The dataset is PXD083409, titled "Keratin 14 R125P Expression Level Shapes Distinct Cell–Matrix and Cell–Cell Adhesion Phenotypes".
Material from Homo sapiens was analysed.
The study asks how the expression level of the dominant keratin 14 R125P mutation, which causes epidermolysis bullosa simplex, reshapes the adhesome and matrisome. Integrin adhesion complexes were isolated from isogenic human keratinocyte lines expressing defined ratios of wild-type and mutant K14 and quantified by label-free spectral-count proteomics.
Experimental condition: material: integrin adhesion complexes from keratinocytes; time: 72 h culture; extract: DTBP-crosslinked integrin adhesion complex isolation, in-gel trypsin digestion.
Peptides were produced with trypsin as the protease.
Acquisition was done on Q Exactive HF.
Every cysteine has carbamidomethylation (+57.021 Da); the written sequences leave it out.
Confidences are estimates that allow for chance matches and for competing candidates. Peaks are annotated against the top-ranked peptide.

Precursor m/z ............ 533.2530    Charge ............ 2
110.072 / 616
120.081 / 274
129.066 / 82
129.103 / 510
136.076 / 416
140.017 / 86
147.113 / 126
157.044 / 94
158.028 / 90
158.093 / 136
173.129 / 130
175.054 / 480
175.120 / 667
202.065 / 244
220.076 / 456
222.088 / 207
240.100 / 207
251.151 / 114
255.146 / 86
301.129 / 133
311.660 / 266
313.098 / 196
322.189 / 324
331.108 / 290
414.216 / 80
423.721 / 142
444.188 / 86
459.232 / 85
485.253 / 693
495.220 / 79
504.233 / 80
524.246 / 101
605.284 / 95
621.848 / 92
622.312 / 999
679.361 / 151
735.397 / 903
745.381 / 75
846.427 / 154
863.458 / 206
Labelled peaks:
- 175.120: y1 +R
- 322.189: y2 +F
- 485.253: y3 +Y
- 622.312: y4 +H
- 311.660: y4 2+
- 735.397: y5 +L
- 863.458: y6 +Q
- 331.108: b2 +[Acetyl]-CQ
- 158.093: y1-NH3
- 605.284: y4-NH3
- 846.427: y6-NH3
- 423.721: y6-NH3 2+
- 313.098: b2-H2O
- 175.054: a1
- 524.246: p-H2O 2+
- 251.151: int(LH)
- 301.129: int(HY)
- 414.216: int(LHY)
- 110.072: imm. H
- 120.081: imm. F
- 136.076: imm. Y
Hits: {"[Acetyl]-CQLHYFR": 0.90}
Theoretical neutral mass: 1064.4862 Da; Mass error: +4.9 ppm; Matched intensity: 71%; Cleavages seen: 6 of 6; Order not fixed by the main ion series: none